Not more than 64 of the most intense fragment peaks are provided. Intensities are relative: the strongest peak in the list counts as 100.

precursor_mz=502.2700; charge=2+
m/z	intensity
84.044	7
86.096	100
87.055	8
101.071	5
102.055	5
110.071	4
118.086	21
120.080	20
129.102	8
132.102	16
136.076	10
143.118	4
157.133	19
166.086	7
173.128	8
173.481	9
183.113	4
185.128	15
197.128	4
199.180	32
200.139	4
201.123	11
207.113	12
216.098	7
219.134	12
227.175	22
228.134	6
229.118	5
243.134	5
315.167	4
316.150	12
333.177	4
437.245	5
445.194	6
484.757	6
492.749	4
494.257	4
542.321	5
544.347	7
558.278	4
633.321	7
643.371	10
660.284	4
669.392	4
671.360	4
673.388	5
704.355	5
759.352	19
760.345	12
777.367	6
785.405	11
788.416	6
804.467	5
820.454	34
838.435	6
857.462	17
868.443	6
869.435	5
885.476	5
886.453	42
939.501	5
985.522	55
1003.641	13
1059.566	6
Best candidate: IISDLENTV (very strong)
PTMs: none | Precursor mass error: +2.1 ppm | Matched intensity: 52% | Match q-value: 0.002 | Measured neutral mass: 1002.525 Da | Order not fixed by the main ion series: S3-L5
Identified fragments:
immonium E-H2O	84.044
immonium L/I	86.096
immonium N	87.055
immonium E	102.055
y(1)	118.086
a(2)	199.180
y(2)-H2O	201.123
internal NT	216.098
y(2)	219.134
b(2)	227.175
internal DL	229.118
internal LE	243.134
y(3)-H2O	315.167
y(3)-NH3	316.150
y(3)	333.177
y(4)-NH3	445.194
b(5)	542.321
y(5)-NH3	558.278
a(6)	643.371
b(6)	671.360
y(7)-H2O	759.352
y(7)-NH3	760.345
y(7)	777.367
b(7)	785.405
b(8)-H2O	868.443
b(8)-NH3	869.435
b(8)	886.453

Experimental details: The sample was sourced from Homo sapiens. Sample details: run type: fraction series; strain: SK-N-MC expressing HLA-A*02:01; material: cells; health: Ewing sarcoma; treatment: untreated; extract: HLA class I peptides (bb7.2 immunoprecipitation); fraction: 9. Enzyme field: none; sample not digested. Mass spectrometer: Orbitrap Fusion.